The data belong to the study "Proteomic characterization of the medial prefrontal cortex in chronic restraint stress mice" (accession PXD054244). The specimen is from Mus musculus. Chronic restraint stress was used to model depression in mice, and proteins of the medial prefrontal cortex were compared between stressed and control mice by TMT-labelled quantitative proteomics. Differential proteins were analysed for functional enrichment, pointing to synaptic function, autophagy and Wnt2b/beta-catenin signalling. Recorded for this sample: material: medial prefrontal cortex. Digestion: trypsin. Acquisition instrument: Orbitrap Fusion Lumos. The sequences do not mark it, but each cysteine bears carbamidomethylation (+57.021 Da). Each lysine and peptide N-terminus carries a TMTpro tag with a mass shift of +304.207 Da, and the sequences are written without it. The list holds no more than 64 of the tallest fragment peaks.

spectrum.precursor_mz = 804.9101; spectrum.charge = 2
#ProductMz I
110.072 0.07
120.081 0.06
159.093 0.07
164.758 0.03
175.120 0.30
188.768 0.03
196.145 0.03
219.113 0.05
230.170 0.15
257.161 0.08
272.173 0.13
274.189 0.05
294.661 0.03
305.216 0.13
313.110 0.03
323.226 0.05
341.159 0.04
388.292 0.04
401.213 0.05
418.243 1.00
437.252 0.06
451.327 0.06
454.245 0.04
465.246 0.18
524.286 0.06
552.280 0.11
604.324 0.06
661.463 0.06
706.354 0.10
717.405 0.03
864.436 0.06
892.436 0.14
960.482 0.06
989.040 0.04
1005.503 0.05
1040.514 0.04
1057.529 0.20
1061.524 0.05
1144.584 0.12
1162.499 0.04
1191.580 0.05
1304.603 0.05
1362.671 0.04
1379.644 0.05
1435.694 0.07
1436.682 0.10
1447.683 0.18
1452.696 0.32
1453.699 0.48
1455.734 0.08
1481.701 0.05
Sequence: CSPGWLADGSVR (99%)
Molecular formula: C63[13C]7H110N18[15N]2O21S
Theoretical neutral mass: 1607.8051 Da
Explained intensity: 54%
Cleavages seen: 9 of 11
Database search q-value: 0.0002
Protein match: Brevican core protein (Bcan, Q61361)
Location: 300-311
Protein's organism: Mus musculus
Observed mass: 1607.806 Da
Peak labels:
y4: 418.24
y1: 175.12
y10: 1057.53
b1: 465.25
b5: 892.44
cleaved tag: 305.22
y11: 1144.58
b2: 552.28
b4: 706.35
y2-NH3: 257.16
Imm-W: 159.09
a1: 437.25
a2: 524.29
y9: 960.48
a5: 864.44
y4-NH3: 401.21
b6: 1005.50
y2: 274.19
b8: 1191.58
y10-NH3: 1040.51
int. PGWL: 454.25